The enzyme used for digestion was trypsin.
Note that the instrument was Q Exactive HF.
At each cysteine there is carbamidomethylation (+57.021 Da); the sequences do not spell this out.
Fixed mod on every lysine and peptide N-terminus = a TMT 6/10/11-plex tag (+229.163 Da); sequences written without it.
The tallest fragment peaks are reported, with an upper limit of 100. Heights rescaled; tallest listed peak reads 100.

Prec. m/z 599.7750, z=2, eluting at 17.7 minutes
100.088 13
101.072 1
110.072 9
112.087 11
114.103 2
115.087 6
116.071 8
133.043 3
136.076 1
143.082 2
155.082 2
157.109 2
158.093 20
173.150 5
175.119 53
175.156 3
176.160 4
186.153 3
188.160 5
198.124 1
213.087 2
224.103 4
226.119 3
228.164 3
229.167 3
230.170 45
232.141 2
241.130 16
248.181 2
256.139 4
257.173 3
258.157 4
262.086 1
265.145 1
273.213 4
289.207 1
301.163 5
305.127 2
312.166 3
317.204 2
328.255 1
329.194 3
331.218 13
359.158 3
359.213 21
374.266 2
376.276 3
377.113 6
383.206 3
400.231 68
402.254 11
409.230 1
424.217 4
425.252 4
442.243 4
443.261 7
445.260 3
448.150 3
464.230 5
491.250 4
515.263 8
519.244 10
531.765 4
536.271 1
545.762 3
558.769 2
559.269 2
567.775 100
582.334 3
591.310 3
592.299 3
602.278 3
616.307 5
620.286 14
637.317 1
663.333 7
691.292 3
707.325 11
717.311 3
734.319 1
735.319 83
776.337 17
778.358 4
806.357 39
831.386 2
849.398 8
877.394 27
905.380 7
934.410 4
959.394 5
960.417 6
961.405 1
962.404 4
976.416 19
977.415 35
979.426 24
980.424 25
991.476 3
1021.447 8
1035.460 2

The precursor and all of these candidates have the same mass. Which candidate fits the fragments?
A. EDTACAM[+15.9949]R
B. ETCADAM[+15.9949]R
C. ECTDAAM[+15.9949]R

Choice C, ECTDAAM[+15.9949]R. Matching the b and y ions to the spectrum gives 4 for A, 5 for B and 8 for C.

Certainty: 0.99
Fragment assignments: y1 +R at 175.12, y4 +AAM[+15.9949] at 464.23, b1 +E at 359.21, b2 +C at 519.24, b3 +T at 620.29, b4 +D at 735.32, b5 +A at 806.36, b6 +A at 877.39, y1-18 at 157.11, y1-17 at 158.09, y2-64 at 258.16, y2-17 at 305.13, y3-64 at 329.19, y4-64 at 400.23, y4-17^2+ at 224.10, y6-64 at 616.31, y7-64 at 776.34, b3-18 at 602.28, b4-18 at 717.31, a1 at 331.22, a2 at 491.25, a3 at 592.30, a4 at 707.33, a5 at 778.36, a6 at 849.40, precursor-64^2+ at 567.78, TDAA internal at 359.16, CTD internal at 377.11, CTDA internal at 448.15, immonium R-17 at 112.09, immonium C(cam) at 133.04, tag ion at 230.17